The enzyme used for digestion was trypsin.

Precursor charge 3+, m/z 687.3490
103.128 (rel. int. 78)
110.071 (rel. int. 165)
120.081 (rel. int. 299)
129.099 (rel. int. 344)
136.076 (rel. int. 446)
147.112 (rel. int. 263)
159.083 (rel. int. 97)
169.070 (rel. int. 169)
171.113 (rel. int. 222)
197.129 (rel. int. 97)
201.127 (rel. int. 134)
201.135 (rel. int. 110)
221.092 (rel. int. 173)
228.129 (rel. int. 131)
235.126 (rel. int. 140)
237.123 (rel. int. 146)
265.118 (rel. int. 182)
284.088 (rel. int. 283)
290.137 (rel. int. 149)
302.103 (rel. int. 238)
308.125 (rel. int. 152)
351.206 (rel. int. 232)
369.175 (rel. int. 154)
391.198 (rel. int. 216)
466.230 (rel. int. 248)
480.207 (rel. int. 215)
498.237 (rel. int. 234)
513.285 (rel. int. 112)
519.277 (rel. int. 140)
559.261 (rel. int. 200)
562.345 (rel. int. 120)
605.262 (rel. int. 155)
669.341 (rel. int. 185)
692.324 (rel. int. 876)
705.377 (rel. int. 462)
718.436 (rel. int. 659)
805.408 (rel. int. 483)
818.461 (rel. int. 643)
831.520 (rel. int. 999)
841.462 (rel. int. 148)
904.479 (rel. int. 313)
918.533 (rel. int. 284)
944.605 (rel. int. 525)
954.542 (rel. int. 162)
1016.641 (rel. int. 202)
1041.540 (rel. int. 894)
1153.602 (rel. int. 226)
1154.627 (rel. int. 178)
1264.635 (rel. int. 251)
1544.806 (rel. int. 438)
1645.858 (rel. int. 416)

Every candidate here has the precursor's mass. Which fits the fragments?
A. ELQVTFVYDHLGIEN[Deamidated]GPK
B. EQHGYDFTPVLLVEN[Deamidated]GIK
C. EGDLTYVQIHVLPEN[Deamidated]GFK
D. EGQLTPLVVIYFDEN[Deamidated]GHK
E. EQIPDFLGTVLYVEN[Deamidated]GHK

Option C.

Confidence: 98%
Ion assignments: y1 147.11 | y3 351.21 | y4 466.23 | y6 692.32 | y7 805.41 | y8 904.48 | y9 1041.54 | y10 1154.63 | y13 1544.81 | y14 1645.86 | b3 302.10 | b3-18 284.09 | TY-28 internal 237.12 | TY internal 265.12 | YVQ internal 391.20 | imm(H) 110.07 | imm(F) 120.08 | imm(Y) 136.08